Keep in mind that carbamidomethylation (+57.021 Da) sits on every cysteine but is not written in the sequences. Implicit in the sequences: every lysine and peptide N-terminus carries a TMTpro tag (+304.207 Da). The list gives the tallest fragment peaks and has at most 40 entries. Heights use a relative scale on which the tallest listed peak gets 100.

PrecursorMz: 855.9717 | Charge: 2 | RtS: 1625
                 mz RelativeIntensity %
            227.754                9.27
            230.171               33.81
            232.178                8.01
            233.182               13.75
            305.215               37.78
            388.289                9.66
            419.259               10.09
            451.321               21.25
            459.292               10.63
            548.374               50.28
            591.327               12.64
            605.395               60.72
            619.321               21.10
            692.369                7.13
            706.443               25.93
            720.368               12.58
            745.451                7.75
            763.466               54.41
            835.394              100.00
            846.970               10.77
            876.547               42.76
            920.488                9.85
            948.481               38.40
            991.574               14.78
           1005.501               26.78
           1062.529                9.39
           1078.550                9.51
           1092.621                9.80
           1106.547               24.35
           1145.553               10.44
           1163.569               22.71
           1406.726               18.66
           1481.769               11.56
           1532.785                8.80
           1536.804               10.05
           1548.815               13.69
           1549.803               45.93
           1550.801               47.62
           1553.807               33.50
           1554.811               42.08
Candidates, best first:
  PGCTDLGTGPK, probability 99%
Modified residues: only the fixed ones
Molecular formula: C61[13C]14H125N15[15N]4O23S
Precursor mass error: +1.2 ppm
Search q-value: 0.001
Protein match: LIM domain-containing protein 1 (LIMD1, Q9UGP4)
Protein positions: 372-382
Measured neutral mass: 1709.929 Da
Fragment ions: intact tag = 305.215 | y(1) = 451.321 | b(2) = 459.292 | y(2) = 548.374 | a(3) = 591.327 | y(3) = 605.395 | b(3) = 619.321 | a(4) = 692.369 | y(4) = 706.443 | b(4) = 720.368 | y(5)-H2O = 745.451 | y(5) = 763.466 | b(5) = 835.394 | precursor-H2O++ = 846.970 | y(6) = 876.547 | a(6) = 920.488 | b(6) = 948.481 | y(7) = 991.574 | b(7) = 1005.501 | a(8) = 1078.550 | y(8) = 1092.621 | b(8) = 1106.547 | b(9)-H2O = 1145.553 | b(9) = 1163.569

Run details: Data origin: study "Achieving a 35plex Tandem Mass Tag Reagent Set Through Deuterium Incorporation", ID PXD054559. The analysed material came from Homo sapiens. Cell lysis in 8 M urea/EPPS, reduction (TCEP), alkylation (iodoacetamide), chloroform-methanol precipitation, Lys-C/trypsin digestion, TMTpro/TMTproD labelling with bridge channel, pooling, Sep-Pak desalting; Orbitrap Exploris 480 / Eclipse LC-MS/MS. Sample details: material: cells. The enzyme used for digestion was trypsin. Ion dissociation was performed by HCD.